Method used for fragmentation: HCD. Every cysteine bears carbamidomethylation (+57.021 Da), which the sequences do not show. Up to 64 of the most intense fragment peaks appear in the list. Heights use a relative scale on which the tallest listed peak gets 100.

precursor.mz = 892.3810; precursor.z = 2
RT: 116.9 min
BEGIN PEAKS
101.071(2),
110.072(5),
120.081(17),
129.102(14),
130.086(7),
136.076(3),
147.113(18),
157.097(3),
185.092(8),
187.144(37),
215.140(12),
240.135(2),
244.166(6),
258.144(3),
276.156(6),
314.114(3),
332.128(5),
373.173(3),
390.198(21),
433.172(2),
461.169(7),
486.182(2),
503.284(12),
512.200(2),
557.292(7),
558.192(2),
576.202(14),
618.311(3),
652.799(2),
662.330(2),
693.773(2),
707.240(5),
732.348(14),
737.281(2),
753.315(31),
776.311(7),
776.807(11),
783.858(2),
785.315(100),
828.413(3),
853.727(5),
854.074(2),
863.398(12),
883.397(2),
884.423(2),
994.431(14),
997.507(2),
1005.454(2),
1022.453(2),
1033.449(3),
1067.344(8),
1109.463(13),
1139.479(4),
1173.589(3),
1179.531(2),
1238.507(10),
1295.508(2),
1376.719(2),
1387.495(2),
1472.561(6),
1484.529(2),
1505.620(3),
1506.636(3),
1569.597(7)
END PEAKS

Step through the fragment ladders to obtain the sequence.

A precursor at m/z 892.3810 with charge 2+ means a neutral mass of 1782.747 Da.

The y-ion series, read from the C-terminus, with a start of 19.018 (water plus a proton):
y1 147.113: +128.095 = K
y2 276.156: +129.043 = E
y3 390.198: +114.042 = N
y4 503.284: +113.086 = L/I
y5 618.311: +115.027 = D
y6 732.348: +114.037 = N
y7 863.398: +131.050 = M
y8 994.431: +131.033 = M
y9 1109.463: +115.032 = D
y10 1238.507: +129.044 = E
y12 1472.561: +234.054 = a gap (could be M(+15.99) + S, in either order)
Spacing between the final y ion and MH+: 311.19 = an unassigned stretch

Together the steps give {311.19}{234.054}EDMMNDLNEK, with each open stretch written as its mass. Mass does not tell L from I, so L stands for either.

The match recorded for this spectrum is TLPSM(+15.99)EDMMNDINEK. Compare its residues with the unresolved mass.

311.19 Da is TLP, whose residues add up to 311.185.
234.054 Da is SM(+15.99), whose residues add up to 234.067.
Its calculated mass is 1782.747 Da, and the precursor gives 1782.747.

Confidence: 99%
Marked peaks: 785.315 y13^2, 187.144 a2, 753.315 y13-CH4SO^2, 390.198 y3, 147.113 y1, 732.348 y6, 129.102 y1-H2O, 994.431 y8, 576.202 PSM(+15.99)ED internal, 1109.463 y9, 215.140 b2, 863.398 y7, 503.284 y4, 776.807 y13-NH3^2, 1238.507 y10, 185.092 PS internal, 130.086 y1-NH3, 776.311 y13-H2O^2, 461.169 PSM(+15.99)E internal, 1472.561 y12, 276.156 y2, 707.240 PSM(+15.99)EDM internal, 332.128 PSM(+15.99) internal, 373.173 y3-NH3, 618.311 y5, 258.144 y2-H2O, 1506.636 y13-CH4SO iso1, 1505.620 y13-CH4SO, 157.097 PS-CO internal